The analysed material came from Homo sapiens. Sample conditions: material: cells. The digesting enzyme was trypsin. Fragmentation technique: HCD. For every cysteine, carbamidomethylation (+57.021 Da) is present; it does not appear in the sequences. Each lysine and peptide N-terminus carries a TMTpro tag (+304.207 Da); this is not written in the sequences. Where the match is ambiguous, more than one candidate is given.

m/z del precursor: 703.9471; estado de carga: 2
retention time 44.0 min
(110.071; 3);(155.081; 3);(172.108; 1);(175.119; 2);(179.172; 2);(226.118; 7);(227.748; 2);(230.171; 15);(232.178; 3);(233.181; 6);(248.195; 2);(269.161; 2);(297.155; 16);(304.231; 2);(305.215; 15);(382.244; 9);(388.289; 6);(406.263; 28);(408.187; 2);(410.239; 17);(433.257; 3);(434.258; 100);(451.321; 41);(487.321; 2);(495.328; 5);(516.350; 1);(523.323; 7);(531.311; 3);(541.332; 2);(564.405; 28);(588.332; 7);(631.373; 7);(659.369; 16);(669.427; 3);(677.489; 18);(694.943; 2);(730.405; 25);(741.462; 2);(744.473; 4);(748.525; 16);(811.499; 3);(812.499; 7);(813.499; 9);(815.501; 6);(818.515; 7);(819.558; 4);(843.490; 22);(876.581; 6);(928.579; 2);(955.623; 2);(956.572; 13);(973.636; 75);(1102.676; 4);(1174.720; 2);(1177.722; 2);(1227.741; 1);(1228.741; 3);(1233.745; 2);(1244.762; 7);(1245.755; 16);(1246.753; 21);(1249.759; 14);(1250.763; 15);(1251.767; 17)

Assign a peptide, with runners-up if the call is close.
EPGAALLK
Posterior probability: 99%
Other contenders: none

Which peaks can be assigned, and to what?
155.08 -> internal PG; 226.12 -> internal PGA; 297.16 -> internal PGAA; 305.22 -> cleaved tag; 406.26 -> a1; 410.24 -> internal PGAAL; 434.26 -> b1; 451.32 -> y1; 487.32 -> y7 2+; 523.32 -> internal PGAALL; 531.31 -> b2; 564.41 -> y2; 588.33 -> b3; 631.37 -> a4; 659.37 -> b4; 677.49 -> y3; 694.94 -> prec-H2O 2+; 730.41 -> b5; 748.53 -> y4; 819.56 -> y5; 843.49 -> b6; 876.58 -> y6; 928.58 -> a7; 956.57 -> b7; 973.64 -> y7

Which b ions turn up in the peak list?
b1, b2, b3, b4, b5, b6 and b7.